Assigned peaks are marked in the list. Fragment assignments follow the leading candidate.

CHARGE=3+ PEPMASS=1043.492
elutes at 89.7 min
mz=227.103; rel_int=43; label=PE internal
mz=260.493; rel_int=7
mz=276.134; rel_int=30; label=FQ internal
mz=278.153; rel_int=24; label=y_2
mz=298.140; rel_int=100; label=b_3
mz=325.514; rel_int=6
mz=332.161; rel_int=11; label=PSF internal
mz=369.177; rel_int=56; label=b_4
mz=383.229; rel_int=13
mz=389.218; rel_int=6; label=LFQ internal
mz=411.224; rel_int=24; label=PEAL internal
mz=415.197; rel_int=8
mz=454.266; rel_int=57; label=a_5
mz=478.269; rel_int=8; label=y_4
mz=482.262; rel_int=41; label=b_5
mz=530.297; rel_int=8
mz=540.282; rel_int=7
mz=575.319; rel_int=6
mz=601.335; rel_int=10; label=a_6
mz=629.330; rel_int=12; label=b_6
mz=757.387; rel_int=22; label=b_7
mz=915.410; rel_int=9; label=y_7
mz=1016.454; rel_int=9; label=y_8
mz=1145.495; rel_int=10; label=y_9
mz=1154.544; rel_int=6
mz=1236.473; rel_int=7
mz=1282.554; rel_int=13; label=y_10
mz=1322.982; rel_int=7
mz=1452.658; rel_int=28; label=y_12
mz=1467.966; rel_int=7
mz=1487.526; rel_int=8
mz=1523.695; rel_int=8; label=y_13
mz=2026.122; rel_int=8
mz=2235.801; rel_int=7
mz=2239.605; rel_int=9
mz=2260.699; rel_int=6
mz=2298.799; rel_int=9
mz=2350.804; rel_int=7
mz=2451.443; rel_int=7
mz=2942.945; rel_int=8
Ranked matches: {"APEALFQPSFLGM(ox)EAAGIHETC(cam)YNSIMK": 0.90}
Mods: oxidation on M13 and carbamidomethylation on C22 | Calculated mass: 3127.4453 Da | Backbone bonds with an ion: 13 of 27 | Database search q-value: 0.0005

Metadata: The enzyme used for digestion was trypsin. The peptides were measured on Q Exactive.